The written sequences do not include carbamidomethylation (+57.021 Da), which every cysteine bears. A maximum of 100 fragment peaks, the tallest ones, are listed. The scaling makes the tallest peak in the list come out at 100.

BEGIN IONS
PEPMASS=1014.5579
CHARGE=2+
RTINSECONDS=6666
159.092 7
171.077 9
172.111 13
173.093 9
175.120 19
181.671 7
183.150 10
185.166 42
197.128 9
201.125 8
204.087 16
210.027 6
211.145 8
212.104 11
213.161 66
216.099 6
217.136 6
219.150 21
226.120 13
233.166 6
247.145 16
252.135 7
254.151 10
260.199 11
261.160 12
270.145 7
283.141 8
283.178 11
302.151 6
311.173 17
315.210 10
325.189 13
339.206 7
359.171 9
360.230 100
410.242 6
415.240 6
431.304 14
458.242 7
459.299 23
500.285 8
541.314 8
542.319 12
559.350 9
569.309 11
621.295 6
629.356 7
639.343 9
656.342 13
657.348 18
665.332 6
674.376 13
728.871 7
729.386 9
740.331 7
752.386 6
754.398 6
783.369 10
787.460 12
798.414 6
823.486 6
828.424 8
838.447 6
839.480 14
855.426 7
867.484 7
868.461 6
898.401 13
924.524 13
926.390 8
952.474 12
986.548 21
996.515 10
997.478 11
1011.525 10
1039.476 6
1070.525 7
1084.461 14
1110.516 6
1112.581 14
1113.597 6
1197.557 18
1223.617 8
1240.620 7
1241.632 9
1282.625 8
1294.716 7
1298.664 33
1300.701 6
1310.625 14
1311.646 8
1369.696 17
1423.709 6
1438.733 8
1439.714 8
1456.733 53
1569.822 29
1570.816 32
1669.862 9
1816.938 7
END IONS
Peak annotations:
y(2) +LK 260.199
y(5) +GEI 559.350
y(6) +D 674.376
y(8) +HL 924.524
y(11) +ETS 1241.632
y(12) +G 1298.664
y(13) +A 1369.696
y(14) +S 1456.733
y(14)²⁺ 728.871
y(15) +I 1569.822
b(2) +VI 213.161
b(3) +F 360.230
b(4) +V 459.299
b(16)²⁺ 828.424
y(5)-NH3 542.319
y(6)-NH3 657.348
y(14)-H2O 1438.733
y(14)-NH3 1439.714
a(2) 185.166
a(4) 431.304
internal IS 201.125
internal SAG 216.099
internal FV-CO 219.150
internal IF-CO 233.166
internal FV 247.145
internal IF 261.160
y(15) 13C 1570.816
Candidates, best first:
#1 VIFVISAGETSHLDGEILK, probability 0.99
Mods: none | Theoretical neutral mass: 2027.0939 Da | Bonds covered: 12 of 18 | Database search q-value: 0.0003 | Taxon: Homo sapiens | Neutral mass: 2027.101 Da

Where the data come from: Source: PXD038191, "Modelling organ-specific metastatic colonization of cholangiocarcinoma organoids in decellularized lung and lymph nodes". The sample was taken from Homo sapiens. Sample conditions: material: decellularized lung tissue. The digest was prepared with trypsin. The mass spectrometer used was Orbitrap Fusion Lumos, with HCD as the fragmentation method.